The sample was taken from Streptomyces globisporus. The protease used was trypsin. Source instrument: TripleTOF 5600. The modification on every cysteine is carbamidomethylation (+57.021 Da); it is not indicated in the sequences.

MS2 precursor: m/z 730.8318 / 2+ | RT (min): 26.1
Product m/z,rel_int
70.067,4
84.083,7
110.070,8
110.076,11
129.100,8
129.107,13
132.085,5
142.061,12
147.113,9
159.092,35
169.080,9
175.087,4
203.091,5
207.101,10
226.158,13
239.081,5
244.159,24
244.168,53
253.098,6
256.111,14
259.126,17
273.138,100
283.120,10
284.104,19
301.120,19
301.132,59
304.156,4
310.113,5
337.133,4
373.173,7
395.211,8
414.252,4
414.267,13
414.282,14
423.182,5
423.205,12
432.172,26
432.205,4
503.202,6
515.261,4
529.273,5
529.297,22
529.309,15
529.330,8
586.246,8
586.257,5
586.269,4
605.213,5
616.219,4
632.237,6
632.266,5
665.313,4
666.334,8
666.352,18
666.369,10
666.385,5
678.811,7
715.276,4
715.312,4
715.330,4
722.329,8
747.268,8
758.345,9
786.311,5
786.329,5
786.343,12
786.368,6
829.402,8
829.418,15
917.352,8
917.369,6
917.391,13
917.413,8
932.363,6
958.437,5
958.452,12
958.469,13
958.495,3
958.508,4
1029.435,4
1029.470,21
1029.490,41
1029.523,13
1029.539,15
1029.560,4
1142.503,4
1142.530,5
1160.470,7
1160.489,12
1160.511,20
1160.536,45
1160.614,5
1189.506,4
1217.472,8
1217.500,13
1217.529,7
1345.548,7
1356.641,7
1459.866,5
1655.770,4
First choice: NWMAEYHN[Deamidated]GLPK
Match confidence: 0.99
Modifications: deamidation on N8
Chemical formula: C66H93N17O19S
Calculated monoisotopic mass: 1459.6554 Da
Bond coverage: 9 of 11
From protein: Ketol-acid reductoisomerase (NADP(+)) (ilvC, A0A423UYU1)
Species: Streptomyces globisporus
Neutral mass: 1459.649 Da
Peak annotations:
70.067,immonium P
110.070,immonium H
147.113,y1
159.092,immonium W
244.168,y2
273.138,a2
283.120,b2-H2O
284.104,b2-NH3
301.132,b2
310.113,int. HN[Deamidated]G
414.267,y4
432.172,b3
503.202,b4
515.261,y9++
529.297,y5
665.313,y11-NH3++
666.352,y6
722.329,prec-NH3++
829.418,y7
932.363,b7
958.469,y8
1029.490,y9
1142.530,y10-H2O
1160.536,y10
1189.506,a10
1217.500,b10